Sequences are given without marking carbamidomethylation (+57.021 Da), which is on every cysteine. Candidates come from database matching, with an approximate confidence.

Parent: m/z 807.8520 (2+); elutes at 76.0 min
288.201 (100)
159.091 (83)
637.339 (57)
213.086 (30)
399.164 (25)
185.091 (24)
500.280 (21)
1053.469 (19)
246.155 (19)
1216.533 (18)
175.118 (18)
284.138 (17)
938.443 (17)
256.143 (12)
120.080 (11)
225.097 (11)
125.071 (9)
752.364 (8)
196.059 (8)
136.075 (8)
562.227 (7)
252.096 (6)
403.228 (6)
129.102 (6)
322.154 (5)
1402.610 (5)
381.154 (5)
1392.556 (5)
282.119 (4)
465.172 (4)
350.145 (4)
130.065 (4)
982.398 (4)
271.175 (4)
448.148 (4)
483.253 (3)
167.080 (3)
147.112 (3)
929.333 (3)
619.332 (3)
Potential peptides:
* DPWYDWDHPDLR	99%
Modified residues: none; Theoretical neutral mass: 1613.6899 Da; Matched intensity: 84%; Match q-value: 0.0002; Neutral mass: 1613.689 Da; Order not fixed by the main ion series: D1-P2
Peaks accounted for:
136.075	Y immonium
159.091	W immonium
175.118	y1
185.091	a2
213.086	b2
256.143	internal PW-CO
271.175	y2-NH3
284.138	internal PW
288.201	y2
322.154	internal WY-CO
350.145	internal WY
381.154	b3-H2O
399.164	b3
403.228	y3
465.172	internal WYD
483.253	y4-NH3
500.280	y4
562.227	b4
619.332	y5-H2O
637.339	y5
752.364	y6
938.443	y7
1053.469	y8
1216.533	y9
1402.610	y10

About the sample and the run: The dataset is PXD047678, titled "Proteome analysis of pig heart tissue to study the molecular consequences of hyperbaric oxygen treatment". The sample analysed here came from Sus scrofa domesticus. Proteolysis was carried out with trypsin. For these measurements the instrument was Q Exactive and fragmentation was done by HCD.